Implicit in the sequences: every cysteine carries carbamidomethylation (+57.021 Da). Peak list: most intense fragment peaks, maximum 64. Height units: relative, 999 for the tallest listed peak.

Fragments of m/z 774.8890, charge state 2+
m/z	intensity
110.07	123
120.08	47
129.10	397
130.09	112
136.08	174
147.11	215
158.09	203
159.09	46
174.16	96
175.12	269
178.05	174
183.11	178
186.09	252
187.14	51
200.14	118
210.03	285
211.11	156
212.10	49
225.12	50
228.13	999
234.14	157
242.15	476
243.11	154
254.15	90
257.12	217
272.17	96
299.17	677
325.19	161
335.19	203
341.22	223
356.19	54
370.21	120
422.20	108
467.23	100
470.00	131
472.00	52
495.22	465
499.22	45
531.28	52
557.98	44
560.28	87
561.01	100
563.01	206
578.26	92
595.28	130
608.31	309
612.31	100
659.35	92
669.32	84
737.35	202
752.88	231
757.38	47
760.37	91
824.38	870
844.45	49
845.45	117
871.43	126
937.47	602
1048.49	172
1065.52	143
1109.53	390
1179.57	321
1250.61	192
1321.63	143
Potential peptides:
1. INAANQLSELCTSK (high)
Modified residues: only the fixed ones | Elemental formula: C63H109N19O24S | Calculated mass: 1547.7614 Da | Share of listed intensity explained: 65% | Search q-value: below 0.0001 | Protein: Exportin 7, putative (BN1205_053090, B9PYV2) | Protein positions: 388-401 | Measured neutral mass: 1547.763 Da | Order not fixed by the main ion series: I1-N2, N5-Q6
Annotation: y1-H2O at 129.10; y1-NH3 at 130.09; y1 at 147.11; internal-NA-CO at 158.09; internal-NA at 186.09; a2 at 200.14; b2-NH3 at 211.11; b2 at 228.13; y2 at 234.14; internal-QL at 242.15; internal-NQ at 243.11; internal-NAA at 257.12; b3 at 299.17; y3 at 335.19; internal-NQL at 356.19; b4 at 370.21; b5-NH3 at 467.23; y4 at 495.22; b6-NH3 at 595.28; y5 at 608.31; b6 at 612.31; y6 at 737.35; y7 at 824.38; y8 at 937.47; y9-NH3 at 1048.49; y10 at 1179.57; y11 at 1250.61; y12 at 1321.63

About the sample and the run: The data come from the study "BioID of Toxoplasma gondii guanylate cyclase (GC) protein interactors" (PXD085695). Biological source: Toxoplasma gondii RH. The enzyme used for digestion was trypsin. Note that the instrument was Q Exactive.